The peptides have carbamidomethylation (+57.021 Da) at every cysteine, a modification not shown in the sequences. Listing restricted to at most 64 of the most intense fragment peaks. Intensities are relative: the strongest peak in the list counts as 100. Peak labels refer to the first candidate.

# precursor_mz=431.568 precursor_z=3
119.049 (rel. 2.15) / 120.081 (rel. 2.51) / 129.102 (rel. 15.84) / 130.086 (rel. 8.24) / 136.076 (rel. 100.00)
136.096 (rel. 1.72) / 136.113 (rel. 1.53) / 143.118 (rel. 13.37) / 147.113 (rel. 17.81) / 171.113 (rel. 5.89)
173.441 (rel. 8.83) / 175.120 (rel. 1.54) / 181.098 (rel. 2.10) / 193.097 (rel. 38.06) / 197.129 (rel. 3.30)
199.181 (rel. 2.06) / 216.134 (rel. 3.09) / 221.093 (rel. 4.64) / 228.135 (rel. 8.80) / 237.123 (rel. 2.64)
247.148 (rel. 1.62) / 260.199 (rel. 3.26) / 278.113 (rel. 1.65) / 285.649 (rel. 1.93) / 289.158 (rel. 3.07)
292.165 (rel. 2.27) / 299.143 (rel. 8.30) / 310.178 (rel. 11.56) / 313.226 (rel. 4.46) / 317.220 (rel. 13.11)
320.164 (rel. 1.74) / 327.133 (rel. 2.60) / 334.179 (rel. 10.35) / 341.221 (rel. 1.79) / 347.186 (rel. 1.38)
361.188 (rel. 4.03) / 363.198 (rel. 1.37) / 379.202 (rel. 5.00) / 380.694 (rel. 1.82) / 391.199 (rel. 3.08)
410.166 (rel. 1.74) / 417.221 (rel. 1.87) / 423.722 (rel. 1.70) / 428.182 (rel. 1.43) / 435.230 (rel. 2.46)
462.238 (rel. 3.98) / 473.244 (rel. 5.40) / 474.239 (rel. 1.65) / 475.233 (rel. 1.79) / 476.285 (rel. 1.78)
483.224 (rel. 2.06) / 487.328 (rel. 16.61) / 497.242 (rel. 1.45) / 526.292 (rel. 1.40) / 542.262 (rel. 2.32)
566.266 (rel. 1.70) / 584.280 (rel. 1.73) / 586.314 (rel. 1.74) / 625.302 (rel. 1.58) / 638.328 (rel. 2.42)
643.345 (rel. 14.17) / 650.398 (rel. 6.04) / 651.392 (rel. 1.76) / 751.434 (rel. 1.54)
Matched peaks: y1 at 147.113; y2 at 260.199; y3 at 317.220; y5 at 487.328; y6 at 650.398; y7 at 751.434; b2 at 216.134; b3 at 379.202; b4 at 542.262; y1-H2O at 129.102; y1-NH3 at 130.086; b3-H2O at 361.188; b3-H2O²⁺ at 181.098; b5-H2O at 625.302; internal GI-CO at 143.118; internal GI at 171.113; internal YG-CO at 193.097; internal YG at 221.093; internal GIG at 228.135; internal KY at 292.165; internal YY-CO at 299.143; internal YY at 327.133; internal YGI at 334.179; internal GIGI at 341.221; internal YGIG at 391.199; internal YYT at 428.182; internal TYGI at 435.230; imm(Y) at 136.076
ID: SKYYTYGIGIK - near certain
Modified residues: none | Molecular formula: C62H93N13O17 | Monoisotopic mass: 1291.6812 Da | Share of listed intensity explained: 74% | Bond coverage: 8 of 10 | Measured neutral mass: 1291.682 Da | Stretches of unproven order: S1-K2, G7-I8

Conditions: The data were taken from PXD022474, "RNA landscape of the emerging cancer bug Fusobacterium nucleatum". Source organism: Fusobacterium nucleatum subsp. nucleatum ATCC 23726. Sample details: strain: ATCC 23726. Protease used: trypsin. Spectra were acquired by HCD fragmentation; the instrument was Orbitrap Fusion.